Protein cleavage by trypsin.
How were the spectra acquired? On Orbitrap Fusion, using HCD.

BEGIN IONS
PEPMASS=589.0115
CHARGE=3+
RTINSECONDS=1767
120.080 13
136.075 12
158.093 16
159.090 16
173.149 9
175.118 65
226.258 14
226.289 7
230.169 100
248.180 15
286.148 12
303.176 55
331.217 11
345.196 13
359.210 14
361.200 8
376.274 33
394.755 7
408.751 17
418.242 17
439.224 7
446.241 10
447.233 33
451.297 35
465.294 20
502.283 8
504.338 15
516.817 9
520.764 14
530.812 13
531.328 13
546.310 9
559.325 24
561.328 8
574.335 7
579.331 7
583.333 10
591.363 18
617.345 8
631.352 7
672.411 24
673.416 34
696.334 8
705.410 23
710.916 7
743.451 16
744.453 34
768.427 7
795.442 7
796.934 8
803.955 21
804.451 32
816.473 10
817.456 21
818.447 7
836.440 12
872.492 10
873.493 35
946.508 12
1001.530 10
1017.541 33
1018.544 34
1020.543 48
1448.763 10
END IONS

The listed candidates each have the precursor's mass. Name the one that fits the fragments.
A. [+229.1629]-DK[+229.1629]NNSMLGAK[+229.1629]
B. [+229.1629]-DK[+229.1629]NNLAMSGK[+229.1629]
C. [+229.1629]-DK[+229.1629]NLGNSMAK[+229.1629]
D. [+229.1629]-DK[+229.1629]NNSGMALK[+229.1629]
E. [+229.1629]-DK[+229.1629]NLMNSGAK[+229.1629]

Best fit: E
b and y ions that find a matching peak: 7 for A, 5 for B, 6 for C, 5 for D and 11 for E.

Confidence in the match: 99%
Peak annotations: tag ion (230.169), b1 (345.196), y1 (376.274), b3 2+ (408.751), b4 2+ (465.294), y3 (504.338), b5 2+ (530.812), y4-NH3 (574.335), p-NH3 3+ (583.333), y4 (591.363), b7 2+ (631.352), y5 (705.410), y9 2+ (710.916), y6-H2O (818.447), y6 (836.440)